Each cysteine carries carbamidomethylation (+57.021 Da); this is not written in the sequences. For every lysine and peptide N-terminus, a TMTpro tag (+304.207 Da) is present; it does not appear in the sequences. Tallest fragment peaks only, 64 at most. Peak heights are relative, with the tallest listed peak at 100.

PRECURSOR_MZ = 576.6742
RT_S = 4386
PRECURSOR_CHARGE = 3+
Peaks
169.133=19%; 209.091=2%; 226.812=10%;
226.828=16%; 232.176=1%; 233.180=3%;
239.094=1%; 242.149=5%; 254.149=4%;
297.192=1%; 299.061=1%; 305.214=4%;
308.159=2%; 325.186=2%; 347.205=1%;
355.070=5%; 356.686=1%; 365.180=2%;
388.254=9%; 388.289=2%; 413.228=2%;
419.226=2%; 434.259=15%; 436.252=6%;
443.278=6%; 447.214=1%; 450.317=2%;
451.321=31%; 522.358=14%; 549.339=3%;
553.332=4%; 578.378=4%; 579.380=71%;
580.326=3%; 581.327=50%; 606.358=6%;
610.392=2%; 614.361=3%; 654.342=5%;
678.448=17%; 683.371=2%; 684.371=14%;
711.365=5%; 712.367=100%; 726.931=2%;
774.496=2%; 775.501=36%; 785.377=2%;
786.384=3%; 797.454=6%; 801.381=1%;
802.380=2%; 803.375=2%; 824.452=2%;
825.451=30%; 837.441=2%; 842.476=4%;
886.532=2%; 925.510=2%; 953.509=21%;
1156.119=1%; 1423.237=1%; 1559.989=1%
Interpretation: EFMIQPVGAK, high
Modifications: only the fixed ones; Formula: C67[13C]14H132N14[15N]4O20S; Monoisotopic mass: 1726.9937 Da; Error: +4.1 ppm; Explained intensity: 75%; Cleavage: one end was not made by the enzyme; Residues the ladder does not order: none
Annotated peaks:
242.15: int IQ
254.15: int PVG
305.21: tag ion
325.19: int QPV
388.25: y5++
434.26: b1
451.32: y1
522.36: y2
553.33: a2
579.38: y3
581.33: b2
678.45: y4
684.37: a3
712.37: b3
775.50: y5
797.45: a4
825.45: b4
886.53: y6-NH3
925.51: a5
953.51: b5

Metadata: The protease here was trypsin. Data were collected on Orbitrap Fusion Lumos.